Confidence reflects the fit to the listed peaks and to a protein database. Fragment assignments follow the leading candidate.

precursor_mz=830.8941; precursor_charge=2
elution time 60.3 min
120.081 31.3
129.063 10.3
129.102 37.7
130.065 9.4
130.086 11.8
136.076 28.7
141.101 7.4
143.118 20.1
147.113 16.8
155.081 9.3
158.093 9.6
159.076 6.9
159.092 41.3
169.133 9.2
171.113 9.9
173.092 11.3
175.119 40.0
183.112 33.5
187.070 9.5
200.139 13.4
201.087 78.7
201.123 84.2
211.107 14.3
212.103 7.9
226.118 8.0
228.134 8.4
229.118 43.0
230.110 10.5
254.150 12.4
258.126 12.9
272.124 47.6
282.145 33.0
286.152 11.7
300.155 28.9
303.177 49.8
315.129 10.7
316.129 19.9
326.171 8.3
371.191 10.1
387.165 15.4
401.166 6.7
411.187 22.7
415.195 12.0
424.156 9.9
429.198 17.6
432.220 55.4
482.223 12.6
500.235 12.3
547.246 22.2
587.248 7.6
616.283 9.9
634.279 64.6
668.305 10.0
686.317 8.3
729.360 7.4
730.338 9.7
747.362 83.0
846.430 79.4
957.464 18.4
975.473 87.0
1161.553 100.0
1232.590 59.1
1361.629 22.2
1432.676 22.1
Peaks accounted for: 1161.553 = y9, 975.473 = y8, 201.123 = a2, 747.362 = y6, 846.430 = y7, 201.087 = internal AE, 634.279 = y5, 1232.590 = y10, 432.220 = y3, 303.177 = y2, 272.124 = internal AEA, 229.118 = b2, 159.092 = imm W, 175.119 = y1, 282.145 = b3-18, 300.155 = b3, 411.187 = b4-18, 547.246 = y4, 1361.629 = y11, 1432.676 = y12, 143.118 = internal VA-28, 316.129 = internal WE, 957.464 = y8-18, 429.198 = b4, 387.165 = internal EAW, 211.107 = b2-18, 258.126 = internal AW, 482.223 = b5-18, 500.235 = b5, 415.195 = y3-17, 286.152 = y2-17, 173.092 = internal AE-28, 371.191 = internal VAEA, 668.305 = b6-18, 171.113 = internal VA, 730.338 = y6-17, 158.093 = y1-17, 686.317 = b6
Peptide matches:
1) EVAEAWEVLSDEQR - very high
Theoretical neutral mass: 1659.7740 Da
Error: -0.2 ppm
Backbone bonds with an ion: 12 of 13
Source protein: Curved DNA-binding protein (cbpA, Q7AFV7)
Location: 48-61
Precursor neutral mass: 1659.774 Da
Order not fixed by the main ion series: E1-V2

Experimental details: This one is from Escherichia coli. Digestion enzyme: trypsin. MS/MS on Q Exactive, fragmentation by HCD.